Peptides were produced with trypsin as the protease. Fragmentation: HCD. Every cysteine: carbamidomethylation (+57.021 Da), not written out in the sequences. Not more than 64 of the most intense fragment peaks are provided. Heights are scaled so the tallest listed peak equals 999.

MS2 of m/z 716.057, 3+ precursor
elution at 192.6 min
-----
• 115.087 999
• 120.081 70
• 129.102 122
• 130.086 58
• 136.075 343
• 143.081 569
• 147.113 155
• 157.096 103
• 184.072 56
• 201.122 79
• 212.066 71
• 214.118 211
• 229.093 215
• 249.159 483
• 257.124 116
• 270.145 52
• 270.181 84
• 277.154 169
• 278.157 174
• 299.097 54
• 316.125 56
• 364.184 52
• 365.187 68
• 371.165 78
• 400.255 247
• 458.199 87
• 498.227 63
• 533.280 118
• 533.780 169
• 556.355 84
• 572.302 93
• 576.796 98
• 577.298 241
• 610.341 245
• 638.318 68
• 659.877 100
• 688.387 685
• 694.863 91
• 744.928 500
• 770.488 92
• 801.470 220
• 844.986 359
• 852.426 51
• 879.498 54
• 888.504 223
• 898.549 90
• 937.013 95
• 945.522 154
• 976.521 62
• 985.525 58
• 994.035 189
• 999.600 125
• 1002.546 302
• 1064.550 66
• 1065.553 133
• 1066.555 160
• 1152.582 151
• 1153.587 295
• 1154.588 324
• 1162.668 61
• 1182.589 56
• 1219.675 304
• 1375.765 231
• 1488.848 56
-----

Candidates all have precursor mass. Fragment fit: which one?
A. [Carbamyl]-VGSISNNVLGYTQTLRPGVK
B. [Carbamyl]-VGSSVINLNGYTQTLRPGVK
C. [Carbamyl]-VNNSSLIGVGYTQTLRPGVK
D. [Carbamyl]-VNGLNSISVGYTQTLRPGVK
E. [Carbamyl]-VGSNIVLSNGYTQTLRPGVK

It's C: [Carbamyl]-VNNSSLIGVGYTQTLRPGVK.

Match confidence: high
Labelled peaks:
a1	115.087
y1-18	129.102
y1-17	130.086
immonium Y	136.075
b1	143.081
y1	147.113
int GV	157.096
int SL	201.122
int GVG	214.118
int NN	229.093
b2	257.124
int IGV	270.181
int NNS	316.125
b3	371.165
y4	400.255
b4	458.199
y5	556.355
y11^2	610.341
y12^2	659.877
y13^2	688.387
y14^2	744.928
y7	770.488
y15^2	801.470
y16^2	844.986
y17-18^2	879.498
y17^2	888.504
y8	898.549
y18-17^2	937.013
y18^2	945.522
y19-17^2	994.035
y9	999.600
y19^2	1002.546
y11	1219.675
y13	1375.765
y14	1488.848